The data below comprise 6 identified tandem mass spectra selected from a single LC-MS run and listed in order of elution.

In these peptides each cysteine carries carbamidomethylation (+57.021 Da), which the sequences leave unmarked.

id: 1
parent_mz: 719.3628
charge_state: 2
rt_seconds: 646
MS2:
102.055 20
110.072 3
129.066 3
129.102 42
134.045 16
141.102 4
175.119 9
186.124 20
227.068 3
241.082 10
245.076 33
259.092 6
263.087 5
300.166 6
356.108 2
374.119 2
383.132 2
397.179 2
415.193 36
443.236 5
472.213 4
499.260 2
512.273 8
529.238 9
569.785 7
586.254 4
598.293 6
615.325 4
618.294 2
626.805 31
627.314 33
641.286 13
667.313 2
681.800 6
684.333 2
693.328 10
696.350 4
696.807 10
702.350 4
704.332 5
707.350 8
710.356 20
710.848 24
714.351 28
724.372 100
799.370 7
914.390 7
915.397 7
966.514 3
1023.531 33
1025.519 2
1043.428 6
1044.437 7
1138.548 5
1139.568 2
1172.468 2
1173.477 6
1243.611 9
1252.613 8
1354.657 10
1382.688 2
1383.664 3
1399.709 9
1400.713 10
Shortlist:
* GKGGN(deam)GGGKPPSGPNR | 0.99
Modifications: deamidation on N5; Share of listed intensity explained: 58%
Annotation: y1 = 175.119 | y4 = 443.236 | y6 = 627.314 | y7 = 724.372 | y10 = 966.514 | y11 = 1023.531 | y11²⁺ = 512.273 | y12 = 1138.548 | y12²⁺ = 569.785 | y13²⁺ = 598.293 | y14 = 1252.613 | y14²⁺ = 626.805 | b2 = 186.124 | b4 = 300.166 | b5 = 415.193 | b6 = 472.213 | b7 = 529.238 | b8 = 586.254 | b9 = 714.351 | y7-NH3 = 707.350 | y14-NH3²⁺ = 618.294 | b5-H2O = 397.179 | b9-H2O = 696.350 | p-H2O²⁺ = 710.356 | p-NH3²⁺ = 710.848

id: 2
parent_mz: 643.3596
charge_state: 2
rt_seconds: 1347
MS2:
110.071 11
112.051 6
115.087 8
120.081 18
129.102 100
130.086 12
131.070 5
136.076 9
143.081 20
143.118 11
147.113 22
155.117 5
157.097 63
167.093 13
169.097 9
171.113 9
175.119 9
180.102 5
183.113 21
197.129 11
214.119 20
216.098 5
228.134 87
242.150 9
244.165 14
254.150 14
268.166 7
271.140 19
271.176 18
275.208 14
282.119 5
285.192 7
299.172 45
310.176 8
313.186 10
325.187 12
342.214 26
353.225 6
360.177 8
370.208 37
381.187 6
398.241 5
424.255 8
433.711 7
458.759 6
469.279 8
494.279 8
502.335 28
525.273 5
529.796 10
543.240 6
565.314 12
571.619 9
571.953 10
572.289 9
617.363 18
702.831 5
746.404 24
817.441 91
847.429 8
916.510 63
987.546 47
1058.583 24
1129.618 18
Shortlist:
* GVAAAVAEDGGLKK | 0.99
Modifications: none; Share of listed intensity explained: 74%
Annotation: y1 = 147.113 | y2 = 275.208 | y5 = 502.335 | y6 = 617.363 | y7 = 746.404 | y8 = 817.441 | y9 = 916.510 | y9²⁺ = 458.759 | y10 = 987.546 | y10²⁺ = 494.279 | y11 = 1058.583 | y11²⁺ = 529.796 | y12 = 1129.618 | y12²⁺ = 565.314 | b2 = 157.097 | b3 = 228.134 | b4 = 299.172 | b5 = 370.208 | b6 = 469.279 | y1-NH3 = 130.086 | a2 = 129.102 | a4 = 271.176 | a5 = 342.214 | internal AA-CO = 115.087 | internal AA = 143.081 | internal VA-CO = 143.118 | internal VA = 171.113 | internal AAA = 214.119 | internal VAA = 242.150 | internal VAAA = 313.186

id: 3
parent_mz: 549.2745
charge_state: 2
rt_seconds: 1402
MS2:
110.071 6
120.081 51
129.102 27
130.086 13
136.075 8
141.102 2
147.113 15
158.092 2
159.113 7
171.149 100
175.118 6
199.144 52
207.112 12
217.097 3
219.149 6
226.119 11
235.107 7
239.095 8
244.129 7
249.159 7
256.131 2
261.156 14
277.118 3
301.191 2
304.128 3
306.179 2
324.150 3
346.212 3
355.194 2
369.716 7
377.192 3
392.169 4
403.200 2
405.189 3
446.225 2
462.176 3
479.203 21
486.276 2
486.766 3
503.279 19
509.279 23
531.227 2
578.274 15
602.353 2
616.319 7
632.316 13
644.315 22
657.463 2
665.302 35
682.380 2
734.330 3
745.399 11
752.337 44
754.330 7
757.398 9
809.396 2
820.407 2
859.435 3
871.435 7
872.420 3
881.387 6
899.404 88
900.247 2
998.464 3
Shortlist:
* VVFSSVSCGR | 0.99
Modifications: only the fixed ones; Share of listed intensity explained: 60%
Annotation: y1 = 175.118 | y3 = 392.169 | y4 = 479.203 | y5 = 578.274 | y6 = 665.302 | y7 = 752.337 | y8 = 899.404 | y9 = 998.464 | b2 = 199.144 | b3 = 346.212 | y1-NH3 = 158.092 | y4-NH3 = 462.176 | y6-H2O²⁺ = 324.150 | y7-H2O = 734.330 | y8-H2O = 881.387 | a2 = 171.149 | internal FS-CO = 207.112 | internal FS-H2O = 217.097 | internal FS = 235.107 | F immonium = 120.081

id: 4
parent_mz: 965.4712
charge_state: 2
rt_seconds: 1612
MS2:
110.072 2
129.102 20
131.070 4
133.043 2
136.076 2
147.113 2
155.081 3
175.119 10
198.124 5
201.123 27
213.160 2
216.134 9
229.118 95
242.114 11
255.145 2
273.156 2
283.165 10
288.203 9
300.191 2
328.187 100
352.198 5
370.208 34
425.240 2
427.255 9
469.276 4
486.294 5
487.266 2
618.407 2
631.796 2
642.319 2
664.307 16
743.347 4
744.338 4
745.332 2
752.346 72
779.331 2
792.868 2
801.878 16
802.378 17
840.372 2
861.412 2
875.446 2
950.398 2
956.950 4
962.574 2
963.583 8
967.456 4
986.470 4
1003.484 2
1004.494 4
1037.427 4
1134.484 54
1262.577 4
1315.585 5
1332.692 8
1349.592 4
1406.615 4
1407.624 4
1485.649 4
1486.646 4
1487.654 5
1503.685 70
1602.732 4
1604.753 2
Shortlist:
* DLVVPGSKPSGNDSCELR | 0.99
Modifications: only the fixed ones; Share of listed intensity explained: 82%
Annotation: y1 = 175.119 | y2 = 288.203 | y5 = 664.307 | y6 = 779.331 | y8 = 950.398 | y9 = 1037.427 | y10 = 1134.484 | y11 = 1262.577 | y11²⁺ = 631.796 | y14 = 1503.685 | y14²⁺ = 752.346 | y15²⁺ = 801.878 | b2 = 229.118 | b3 = 328.187 | b4 = 427.255 | y14-NH3 = 1486.646 | y14-H2O²⁺ = 743.347 | y15-H2O²⁺ = 792.868 | a2 = 201.123 | a3 = 300.191 | p-NH3²⁺ = 956.950 | internal PG = 155.081 | internal SK-H2O = 198.124 | internal LV = 213.160 | internal SK = 216.134 | internal PGS = 242.114 | internal GSK-H2O = 255.145 | internal GSK = 273.156 | internal PGSK = 370.208 | C(cam) immonium = 133.043 | y15²⁺ 13C = 802.378 | y14-NH3 13C = 1487.654

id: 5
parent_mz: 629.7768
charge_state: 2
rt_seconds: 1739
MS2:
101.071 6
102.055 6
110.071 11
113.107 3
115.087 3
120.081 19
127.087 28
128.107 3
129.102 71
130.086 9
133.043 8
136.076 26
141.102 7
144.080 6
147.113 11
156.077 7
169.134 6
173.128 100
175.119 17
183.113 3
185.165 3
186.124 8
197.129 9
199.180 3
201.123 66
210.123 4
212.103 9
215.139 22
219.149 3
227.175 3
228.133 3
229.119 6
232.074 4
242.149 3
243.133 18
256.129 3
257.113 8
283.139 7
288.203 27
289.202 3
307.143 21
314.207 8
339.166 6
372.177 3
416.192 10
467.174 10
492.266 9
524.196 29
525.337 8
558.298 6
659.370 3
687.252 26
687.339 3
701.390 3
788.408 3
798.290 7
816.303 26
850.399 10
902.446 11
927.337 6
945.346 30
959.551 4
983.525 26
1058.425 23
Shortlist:
* SLLEEYGCCK | 0.99
Modifications: only the fixed ones; Share of listed intensity explained: 63%
Annotation: y1 = 147.113 | y2 = 307.143 | y3 = 467.174 | y4 = 524.196 | y5 = 687.252 | y6 = 816.303 | y7 = 945.346 | y8 = 1058.425 | b2 = 201.123 | b3 = 314.207 | y1-H2O = 129.102 | y1-NH3 = 130.086 | y6-H2O = 798.290 | y7-H2O = 927.337 | b2-H2O = 183.113 | a2 = 173.128 | internal LL-CO = 199.180 | internal LE-CO = 215.139 | internal LL = 227.175 | internal LE = 243.133 | internal LEE = 372.177 | E immonium = 102.055 | C(cam) immonium = 133.043 | Y immonium = 136.076

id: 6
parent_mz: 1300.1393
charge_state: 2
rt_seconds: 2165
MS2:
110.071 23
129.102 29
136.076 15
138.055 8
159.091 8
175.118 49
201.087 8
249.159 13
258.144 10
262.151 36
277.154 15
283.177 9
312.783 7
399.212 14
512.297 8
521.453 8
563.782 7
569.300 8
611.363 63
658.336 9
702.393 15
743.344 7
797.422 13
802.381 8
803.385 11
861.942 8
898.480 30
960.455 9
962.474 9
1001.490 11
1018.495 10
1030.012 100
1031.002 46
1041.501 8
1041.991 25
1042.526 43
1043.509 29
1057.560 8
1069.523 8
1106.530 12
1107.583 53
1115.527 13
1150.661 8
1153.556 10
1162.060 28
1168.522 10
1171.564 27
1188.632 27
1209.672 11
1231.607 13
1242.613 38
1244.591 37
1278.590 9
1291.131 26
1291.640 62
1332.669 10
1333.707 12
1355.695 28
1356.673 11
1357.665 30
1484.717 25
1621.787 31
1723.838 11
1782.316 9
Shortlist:
* YLLEGTAETHELAEGSTADVLHSR | 0.99
Modifications: none; Share of listed intensity explained: 54%
Annotation: y1 = 175.118 | y2 = 262.151 | y3 = 399.212 | y4 = 512.297 | y5 = 611.363 | y7 = 797.422 | y8 = 898.480 | y10 = 1042.526 | y11 = 1171.564 | y12 = 1242.613 | y13 = 1355.695 | y14 = 1484.717 | y15 = 1621.787 | y22²⁺ = 1162.060 | b2 = 277.154 | b10 = 1115.527 | b11 = 1244.591 | b12 = 1357.665 | y11-H2O = 1153.556 | y15-H2O²⁺ = 802.381 | b9-H2O = 960.455 | a2 = 249.159 | p-H2O²⁺ = 1291.131 | p-NH3²⁺ = 1291.640 | internal AE = 201.087 | H immonium = 110.071 | Y immonium = 136.076

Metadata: The sample originates from Homo sapiens. Conditions of this sample: run type: fraction series; strain: MHCC97H; material: cells; health: hepatocellular carcinoma; method: Q Exactive, data-dependent LC-MS/MS. The fragments were produced by HCD.